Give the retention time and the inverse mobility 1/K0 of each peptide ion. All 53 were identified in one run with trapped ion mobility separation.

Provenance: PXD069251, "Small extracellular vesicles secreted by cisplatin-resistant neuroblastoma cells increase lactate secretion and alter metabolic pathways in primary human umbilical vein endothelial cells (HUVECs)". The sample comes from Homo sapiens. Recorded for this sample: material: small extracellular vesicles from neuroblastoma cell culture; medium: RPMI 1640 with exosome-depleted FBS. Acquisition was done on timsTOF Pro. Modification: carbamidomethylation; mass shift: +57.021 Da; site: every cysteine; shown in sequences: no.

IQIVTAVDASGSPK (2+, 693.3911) RT 27.0 min; 1/K0 = 0.983
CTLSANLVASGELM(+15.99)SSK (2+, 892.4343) RT 30.6 min; 1/K0 = 1.112
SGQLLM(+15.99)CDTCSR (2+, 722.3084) RT 15.7 min; 1/K0 = 0.963
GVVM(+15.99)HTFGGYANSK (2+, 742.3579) RT 15.1 min; 1/K0 = 0.993
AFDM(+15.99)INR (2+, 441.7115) RT 14.9 min; 1/K0 = 0.771
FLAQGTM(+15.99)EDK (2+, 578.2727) RT 13.2 min; 1/K0 = 0.879
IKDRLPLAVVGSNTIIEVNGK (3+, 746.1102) RT 36.0 min; 1/K0 = 0.921
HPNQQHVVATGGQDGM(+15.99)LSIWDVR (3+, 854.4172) RT 29.2 min; 1/K0 = 0.951
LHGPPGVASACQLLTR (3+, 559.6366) RT 30.0 min; 1/K0 = 0.789
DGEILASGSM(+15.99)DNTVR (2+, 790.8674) RT 20.8 min; 1/K0 = 1.007
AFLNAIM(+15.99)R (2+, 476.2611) RT 26.4 min; 1/K0 = 0.823
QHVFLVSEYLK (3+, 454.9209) RT 34.1 min; 1/K0 = 0.794
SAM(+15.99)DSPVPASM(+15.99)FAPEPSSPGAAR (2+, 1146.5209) RT 28.3 min; 1/K0 = 1.218
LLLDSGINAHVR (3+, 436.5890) RT 26.6 min; 1/K0 = 0.781
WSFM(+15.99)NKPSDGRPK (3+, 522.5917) RT 13.3 min; 1/K0 = 0.780
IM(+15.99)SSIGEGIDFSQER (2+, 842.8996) RT 31.0 min; 1/K0 = 1.038
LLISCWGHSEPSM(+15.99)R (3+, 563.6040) RT 25.9 min; 1/K0 = 0.829
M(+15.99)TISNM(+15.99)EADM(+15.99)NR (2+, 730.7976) RT 9.9 min; 1/K0 = 0.967
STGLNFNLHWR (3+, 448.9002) RT 34.4 min; 1/K0 = 0.778
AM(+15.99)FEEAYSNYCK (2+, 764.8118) RT 22.3 min; 1/K0 = 0.989
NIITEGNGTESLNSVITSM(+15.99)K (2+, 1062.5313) RT 34.9 min; 1/K0 = 1.218
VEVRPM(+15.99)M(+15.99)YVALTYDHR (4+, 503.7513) RT 25.1 min; 1/K0 = 0.806
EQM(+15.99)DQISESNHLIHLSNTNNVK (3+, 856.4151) RT 22.7 min; 1/K0 = 0.958
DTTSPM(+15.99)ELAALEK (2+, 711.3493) RT 28.7 min; 1/K0 = 0.965
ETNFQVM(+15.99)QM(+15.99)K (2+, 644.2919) RT 13.4 min; 1/K0 = 0.908
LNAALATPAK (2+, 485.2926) RT 17.1 min; 1/K0 = 0.811
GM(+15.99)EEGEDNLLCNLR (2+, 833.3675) RT 32.1 min; 1/K0 = 1.032
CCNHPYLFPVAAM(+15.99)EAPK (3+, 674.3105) RT 29.8 min; 1/K0 = 0.950
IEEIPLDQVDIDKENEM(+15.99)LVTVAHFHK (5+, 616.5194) RT 39.8 min; 1/K0 = 0.866
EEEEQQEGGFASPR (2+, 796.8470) RT 15.1 min; 1/K0 = 0.997
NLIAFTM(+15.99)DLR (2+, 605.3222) RT 39.5 min; 1/K0 = 0.902
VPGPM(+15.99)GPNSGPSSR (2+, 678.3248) RT 11.2 min; 1/K0 = 0.936
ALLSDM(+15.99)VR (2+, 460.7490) RT 19.5 min; 1/K0 = 0.799
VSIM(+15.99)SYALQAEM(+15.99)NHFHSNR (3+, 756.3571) RT 27.7 min; 1/K0 = 0.972
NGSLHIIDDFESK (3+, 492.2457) RT 30.2 min; 1/K0 = 0.743
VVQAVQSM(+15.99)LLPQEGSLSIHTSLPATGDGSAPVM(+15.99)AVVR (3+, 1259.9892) RT 42.6 min; 1/K0 = 1.187
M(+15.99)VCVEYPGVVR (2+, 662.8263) RT 27.2 min; 1/K0 = 0.927
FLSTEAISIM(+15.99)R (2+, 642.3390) RT 31.3 min; 1/K0 = 0.925
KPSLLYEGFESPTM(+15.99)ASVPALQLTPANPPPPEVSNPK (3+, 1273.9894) RT 45.3 min; 1/K0 = 1.143
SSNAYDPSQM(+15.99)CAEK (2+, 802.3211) RT 11.5 min; 1/K0 = 0.996
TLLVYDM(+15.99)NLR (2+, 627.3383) RT 31.5 min; 1/K0 = 0.923
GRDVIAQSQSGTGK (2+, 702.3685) RT 9.4 min; 1/K0 = 0.970
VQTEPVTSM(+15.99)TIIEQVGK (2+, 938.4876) RT 31.9 min; 1/K0 = 1.116
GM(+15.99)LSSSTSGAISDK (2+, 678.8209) RT 13.6 min; 1/K0 = 0.953
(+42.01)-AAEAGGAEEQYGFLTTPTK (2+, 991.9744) RT 33.4 min; 1/K0 = 1.129
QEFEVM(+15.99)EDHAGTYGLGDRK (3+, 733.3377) RT 20.9 min; 1/K0 = 0.941
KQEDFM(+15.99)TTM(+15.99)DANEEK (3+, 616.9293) RT 10.6 min; 1/K0 = 0.819
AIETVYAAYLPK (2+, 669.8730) RT 38.0 min; 1/K0 = 1.013
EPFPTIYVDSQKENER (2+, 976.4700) RT 29.0 min; 1/K0 = 1.193
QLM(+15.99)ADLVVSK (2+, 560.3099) RT 23.9 min; 1/K0 = 0.879
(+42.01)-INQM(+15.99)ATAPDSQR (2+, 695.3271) RT 13.8 min; 1/K0 = 0.934
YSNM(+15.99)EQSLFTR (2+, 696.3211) RT 22.8 min; 1/K0 = 0.957
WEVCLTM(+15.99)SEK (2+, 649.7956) RT 28.1 min; 1/K0 = 0.939